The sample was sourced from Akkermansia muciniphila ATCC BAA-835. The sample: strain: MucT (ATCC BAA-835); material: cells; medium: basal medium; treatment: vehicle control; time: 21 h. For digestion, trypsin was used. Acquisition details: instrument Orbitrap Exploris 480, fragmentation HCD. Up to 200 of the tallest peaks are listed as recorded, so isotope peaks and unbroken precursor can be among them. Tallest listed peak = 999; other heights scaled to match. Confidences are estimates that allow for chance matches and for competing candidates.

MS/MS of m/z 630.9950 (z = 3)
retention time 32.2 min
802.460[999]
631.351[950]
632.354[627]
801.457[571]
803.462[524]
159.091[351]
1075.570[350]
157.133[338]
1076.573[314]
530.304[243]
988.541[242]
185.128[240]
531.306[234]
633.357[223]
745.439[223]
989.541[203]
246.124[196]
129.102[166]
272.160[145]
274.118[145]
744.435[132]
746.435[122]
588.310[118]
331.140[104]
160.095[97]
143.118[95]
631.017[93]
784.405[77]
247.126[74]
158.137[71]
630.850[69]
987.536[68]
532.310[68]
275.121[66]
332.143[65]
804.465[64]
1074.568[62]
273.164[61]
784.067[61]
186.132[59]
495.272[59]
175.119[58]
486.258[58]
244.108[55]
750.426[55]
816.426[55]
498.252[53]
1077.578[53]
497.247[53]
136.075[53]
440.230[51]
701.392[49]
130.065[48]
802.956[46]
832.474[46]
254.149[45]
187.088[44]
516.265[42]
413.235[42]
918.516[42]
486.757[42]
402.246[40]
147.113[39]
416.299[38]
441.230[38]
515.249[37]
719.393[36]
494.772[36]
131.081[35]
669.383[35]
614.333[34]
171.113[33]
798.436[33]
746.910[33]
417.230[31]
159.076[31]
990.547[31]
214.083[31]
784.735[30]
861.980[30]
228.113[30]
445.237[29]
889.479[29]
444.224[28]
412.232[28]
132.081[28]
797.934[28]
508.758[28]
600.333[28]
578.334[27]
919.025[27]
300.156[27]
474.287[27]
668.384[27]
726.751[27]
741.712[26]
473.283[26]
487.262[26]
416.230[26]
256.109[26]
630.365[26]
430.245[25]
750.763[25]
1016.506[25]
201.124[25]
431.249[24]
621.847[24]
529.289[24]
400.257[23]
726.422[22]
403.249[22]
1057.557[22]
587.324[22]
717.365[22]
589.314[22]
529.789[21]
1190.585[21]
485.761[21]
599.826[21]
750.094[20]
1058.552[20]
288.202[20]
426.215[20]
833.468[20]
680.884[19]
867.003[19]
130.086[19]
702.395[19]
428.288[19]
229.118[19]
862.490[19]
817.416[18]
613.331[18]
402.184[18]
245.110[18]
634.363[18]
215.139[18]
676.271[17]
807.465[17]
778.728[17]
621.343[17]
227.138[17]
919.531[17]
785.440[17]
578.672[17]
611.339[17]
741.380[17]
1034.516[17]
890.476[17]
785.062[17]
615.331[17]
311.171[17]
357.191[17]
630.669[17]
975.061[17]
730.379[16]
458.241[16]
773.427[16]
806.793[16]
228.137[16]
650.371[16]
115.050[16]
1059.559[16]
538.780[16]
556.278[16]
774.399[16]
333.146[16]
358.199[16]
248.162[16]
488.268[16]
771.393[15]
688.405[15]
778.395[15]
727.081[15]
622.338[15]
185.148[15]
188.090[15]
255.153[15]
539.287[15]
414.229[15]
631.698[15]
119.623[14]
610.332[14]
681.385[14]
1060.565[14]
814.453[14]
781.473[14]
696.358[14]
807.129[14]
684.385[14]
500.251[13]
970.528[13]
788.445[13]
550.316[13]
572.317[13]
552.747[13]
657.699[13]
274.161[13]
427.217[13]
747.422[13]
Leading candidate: KSIVSPGYGWDLGELNR
How sure: almost certain
Formula: C85H131N23O26; Precursor mass error: -0.2 ppm; Matched intensity: 8%; Bond coverage: 7 of 16; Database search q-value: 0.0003; Neutral mass: 1889.963 Da
Ions assigned: 175.119 is y1+ | 402.246 is y3+ | 588.310 is y5+ | 701.392 is y6+ | 816.426 is y7+ | 428.288 is b4+ | 889.479 is b9+ | 1190.585 is b11+ | 814.453 is b8-H2O+ | 1057.557 is b10-H2O+ | 136.075 is imm. Y | 159.091 is imm. W | 160.095 is imm. W 13C | 403.249 is y3+ 13C | 589.314 is y5+ 13C | 702.395 is y6+ 13C | 890.476 is b9+ 13C | 1058.552 is b10-H2O+ 13C | 1059.559 is b10-H2O+ 13C2 | 1060.565 is b10-H2O+ 13C3
Looks chimeric with: ALSWGITGANLR (2+, m/z 629.85): 185.128 is b2+ | 272.160 is b3+ | 288.202 is y2+ | 458.241 is b4+ | 473.283 is y4+ | 530.304 is y5+ | 631.351 is y6+ | 744.435 is y7+ | 801.457 is y8+ | 987.536 is y9+ | 1074.568 is y10+